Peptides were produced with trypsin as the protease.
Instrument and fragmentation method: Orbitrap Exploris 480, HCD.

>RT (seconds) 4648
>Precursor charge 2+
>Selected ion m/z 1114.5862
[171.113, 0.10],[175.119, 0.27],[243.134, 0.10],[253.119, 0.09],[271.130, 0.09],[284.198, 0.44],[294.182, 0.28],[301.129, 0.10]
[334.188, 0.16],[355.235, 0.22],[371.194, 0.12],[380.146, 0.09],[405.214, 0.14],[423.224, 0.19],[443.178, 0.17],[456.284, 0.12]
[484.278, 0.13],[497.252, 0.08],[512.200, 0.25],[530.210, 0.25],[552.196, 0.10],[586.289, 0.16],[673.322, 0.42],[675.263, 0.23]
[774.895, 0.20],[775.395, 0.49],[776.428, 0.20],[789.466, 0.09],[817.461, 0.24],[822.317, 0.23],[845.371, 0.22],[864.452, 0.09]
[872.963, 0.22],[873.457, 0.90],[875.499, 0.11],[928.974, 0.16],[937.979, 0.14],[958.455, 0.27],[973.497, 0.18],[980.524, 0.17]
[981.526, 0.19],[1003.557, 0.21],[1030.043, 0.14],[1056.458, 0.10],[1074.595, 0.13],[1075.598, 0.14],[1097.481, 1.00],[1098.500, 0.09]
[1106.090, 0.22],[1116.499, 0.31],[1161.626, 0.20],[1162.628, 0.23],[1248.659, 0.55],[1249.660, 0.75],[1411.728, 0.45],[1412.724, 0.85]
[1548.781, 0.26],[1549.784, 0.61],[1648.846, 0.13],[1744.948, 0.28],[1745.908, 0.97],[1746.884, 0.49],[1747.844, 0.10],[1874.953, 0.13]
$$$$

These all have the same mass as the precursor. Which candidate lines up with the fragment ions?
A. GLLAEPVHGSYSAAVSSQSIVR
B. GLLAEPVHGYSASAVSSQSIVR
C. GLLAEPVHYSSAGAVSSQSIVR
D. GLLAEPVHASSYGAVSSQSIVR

C
Matching the b and y ions to the spectrum gives 12 for A, 12 for B, 17 for C and 13 for D.

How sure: 99%
Peaks accounted for:
175.119 → y(1) +R
776.428 → y(7)
875.499 → y(8) +V
1003.557 → y(10) +GA
1074.595 → y(11) +A
1161.626 → y(12) +S
1248.659 → y(13) +S
1411.728 → y(14) +Y
1548.781 → y(15) +H
774.895 → y(15)²⁺
872.963 → y(17)²⁺ +PV
171.113 → b(2) +GL
284.198 → b(3) +L
355.235 → b(4) +A
484.278 → b(5) +E
817.461 → b(8) +PVH
980.524 → b(9) +Y
456.284 → a(5)
789.466 → a(8)
334.188 → internal PVH
497.252 → internal PVHY
981.526 → b(9) isotope
1075.598 → y(11) isotope
1162.628 → y(12) isotope
1249.660 → y(13) isotope